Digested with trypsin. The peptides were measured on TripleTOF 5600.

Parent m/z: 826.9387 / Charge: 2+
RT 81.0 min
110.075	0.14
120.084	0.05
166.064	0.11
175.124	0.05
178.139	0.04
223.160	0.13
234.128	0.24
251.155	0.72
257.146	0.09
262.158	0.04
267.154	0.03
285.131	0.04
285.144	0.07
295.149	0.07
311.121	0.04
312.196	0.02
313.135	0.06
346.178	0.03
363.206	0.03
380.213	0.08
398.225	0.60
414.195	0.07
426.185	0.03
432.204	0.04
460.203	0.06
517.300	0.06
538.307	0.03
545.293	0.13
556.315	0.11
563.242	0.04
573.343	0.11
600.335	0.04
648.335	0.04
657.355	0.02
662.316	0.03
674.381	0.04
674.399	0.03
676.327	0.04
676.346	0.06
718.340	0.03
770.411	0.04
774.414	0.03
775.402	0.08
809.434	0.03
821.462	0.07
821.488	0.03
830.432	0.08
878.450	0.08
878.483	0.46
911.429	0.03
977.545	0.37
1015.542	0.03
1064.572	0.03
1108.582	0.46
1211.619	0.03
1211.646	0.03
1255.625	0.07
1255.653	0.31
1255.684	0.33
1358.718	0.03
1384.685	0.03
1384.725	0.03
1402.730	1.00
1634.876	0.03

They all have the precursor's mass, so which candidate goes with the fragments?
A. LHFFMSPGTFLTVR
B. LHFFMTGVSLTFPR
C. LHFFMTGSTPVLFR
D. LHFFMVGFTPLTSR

Candidate D, LHFFMVGFTPLTSR.

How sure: confident, 99%
Peak identities: Imm-H (110.075); Imm-F (120.084); y(1) (175.124); a(2) (223.160); b(2) (251.155); y(2) (262.158); internal FF-28 (267.154); internal FF (295.149); internal TPL (312.196); y(3)-17 (346.178); y(3) (363.206); b(3)-18 (380.213); b(3) (398.225); internal HFF (432.204); a(4) (517.300); b(4) (545.293); y(5)-17 (556.315); y(5) (573.343); a(5) (648.335); y(6)-17 (657.355); y(6) (674.381); b(5) (676.327); y(13)^2 (770.411); b(6) (775.402); y(7) (821.462); y(8) (878.483); y(9) (977.545); y(10) (1108.582); y(11) (1255.653); y(12)-18 (1384.725); y(12) (1402.730)